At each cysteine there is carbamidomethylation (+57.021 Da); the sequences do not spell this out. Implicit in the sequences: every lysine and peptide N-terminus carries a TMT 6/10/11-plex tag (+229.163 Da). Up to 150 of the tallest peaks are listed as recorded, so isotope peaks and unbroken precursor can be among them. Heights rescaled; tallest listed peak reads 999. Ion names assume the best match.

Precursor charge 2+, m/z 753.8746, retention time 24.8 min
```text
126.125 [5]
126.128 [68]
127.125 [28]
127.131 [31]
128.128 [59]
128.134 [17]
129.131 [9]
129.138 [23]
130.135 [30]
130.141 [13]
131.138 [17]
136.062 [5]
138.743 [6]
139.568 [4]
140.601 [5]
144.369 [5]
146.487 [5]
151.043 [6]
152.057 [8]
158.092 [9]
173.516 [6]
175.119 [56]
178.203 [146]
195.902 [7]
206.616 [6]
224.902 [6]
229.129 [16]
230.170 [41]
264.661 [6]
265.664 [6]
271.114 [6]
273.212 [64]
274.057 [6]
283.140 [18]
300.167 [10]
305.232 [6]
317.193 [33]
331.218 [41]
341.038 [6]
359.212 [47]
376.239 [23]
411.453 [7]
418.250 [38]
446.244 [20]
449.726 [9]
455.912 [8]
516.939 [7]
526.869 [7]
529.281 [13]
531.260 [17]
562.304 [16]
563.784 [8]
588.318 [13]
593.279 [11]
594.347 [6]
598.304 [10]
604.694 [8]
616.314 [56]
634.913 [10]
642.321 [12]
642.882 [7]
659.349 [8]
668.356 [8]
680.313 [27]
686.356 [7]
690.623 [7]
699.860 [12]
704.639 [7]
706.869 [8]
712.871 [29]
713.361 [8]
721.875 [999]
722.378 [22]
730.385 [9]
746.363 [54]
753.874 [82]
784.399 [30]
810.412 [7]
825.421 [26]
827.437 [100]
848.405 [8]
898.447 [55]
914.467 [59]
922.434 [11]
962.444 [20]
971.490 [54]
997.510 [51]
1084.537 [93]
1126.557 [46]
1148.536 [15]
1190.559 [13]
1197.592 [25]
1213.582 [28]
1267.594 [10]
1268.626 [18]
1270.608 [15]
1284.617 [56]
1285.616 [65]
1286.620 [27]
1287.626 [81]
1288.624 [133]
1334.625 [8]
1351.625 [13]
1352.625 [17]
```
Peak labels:
175.12,y1
317.19,y3
659.35,y6
730.39,y7
827.44,y8
914.47,y9
531.26,y10(2+)
1148.54,y11
359.21,b1
446.24,b2
593.28,b3
680.31,b4
848.41,b6
962.44,b7
1190.56,b9
158.09,y1-NH3
229.13,y2-NH3
300.17,y3-NH3
642.32,y6-NH3
713.36,y7-NH3
810.41,y8-NH3
997.51,y10-CH4SO
1084.54,y11-CH4SO
529.28,b3-CH4SO
616.31,b4-CH4SO
784.40,b6-CH4SO
898.45,b7-CH4SO
1126.56,b9-CH4SO
1197.59,b10-CH4SO
1268.63,b11-CH4SO
331.22,a1
418.25,a2
721.88,prec-CH4SO(2+)
753.87,prec(2+)
230.17,intact tag
126.13,reporter ion
126.13,reporter ion
127.13,reporter ion
127.13,reporter ion
128.13,reporter ion
128.13,reporter ion
129.13,reporter ion
129.14,reporter ion
130.14,reporter ion
130.14,reporter ion
131.14,reporter ion
722.38,prec-CH4SO(2+) 13C
Possible peptides:
#1 ESM(+15.99)SPANVEAAR, probability 99%
Modified residues: oxidation on M3
Molecular formula: C58[13C]4H104N17[15N]O23S
Calculated mass: 1505.7347 Da
Bond coverage: 9 of 11
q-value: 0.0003
Order taken from the database: V8-E9

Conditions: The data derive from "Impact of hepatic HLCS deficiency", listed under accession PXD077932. This sample is of Mus musculus origin. The sample: run type: fraction series; material: liver; genotype: Hlcs floxed; time: 24 h fasted; tmt mix: eGFP-injected control and iCre-injected Hlcs liver knockout; fraction: 18. Enzyme: trypsin. Precursors were fragmented using HCD; instrument: Orbitrap Fusion Lumos.